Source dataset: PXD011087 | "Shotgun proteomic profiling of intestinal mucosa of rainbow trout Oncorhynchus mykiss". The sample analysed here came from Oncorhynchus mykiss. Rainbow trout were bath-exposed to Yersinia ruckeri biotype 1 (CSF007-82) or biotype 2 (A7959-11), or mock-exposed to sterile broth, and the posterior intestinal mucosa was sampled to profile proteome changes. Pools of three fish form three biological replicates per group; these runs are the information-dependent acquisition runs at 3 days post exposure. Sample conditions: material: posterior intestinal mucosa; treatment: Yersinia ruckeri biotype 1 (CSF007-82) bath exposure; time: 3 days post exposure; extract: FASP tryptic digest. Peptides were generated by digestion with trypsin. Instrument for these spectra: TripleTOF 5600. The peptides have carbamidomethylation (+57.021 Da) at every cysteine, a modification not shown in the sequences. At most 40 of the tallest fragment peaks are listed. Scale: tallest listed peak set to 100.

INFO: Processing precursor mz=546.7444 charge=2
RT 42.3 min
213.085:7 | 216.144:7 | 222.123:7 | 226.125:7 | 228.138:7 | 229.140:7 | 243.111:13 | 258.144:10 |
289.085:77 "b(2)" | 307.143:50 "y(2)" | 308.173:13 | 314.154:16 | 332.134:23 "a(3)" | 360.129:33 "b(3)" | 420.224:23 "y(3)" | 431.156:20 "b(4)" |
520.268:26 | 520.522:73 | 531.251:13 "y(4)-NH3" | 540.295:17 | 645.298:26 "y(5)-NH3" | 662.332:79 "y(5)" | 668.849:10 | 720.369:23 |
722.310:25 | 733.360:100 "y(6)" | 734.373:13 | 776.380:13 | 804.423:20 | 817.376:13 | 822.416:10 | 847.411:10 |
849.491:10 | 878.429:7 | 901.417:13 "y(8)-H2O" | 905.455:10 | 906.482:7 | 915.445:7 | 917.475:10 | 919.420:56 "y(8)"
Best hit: [Acetyl]-MDAANQLCK (99%)
Modifications: acetylation on the N-terminus
Calculated mass: 1091.4740 Da
Precursor error: +0.3 ppm
Intensity explained: 57%
Bond coverage: 6 of 8
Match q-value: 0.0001
Neutral mass: 1091.474 Da
Order not shown by the fragments: N5-Q6, C8-K9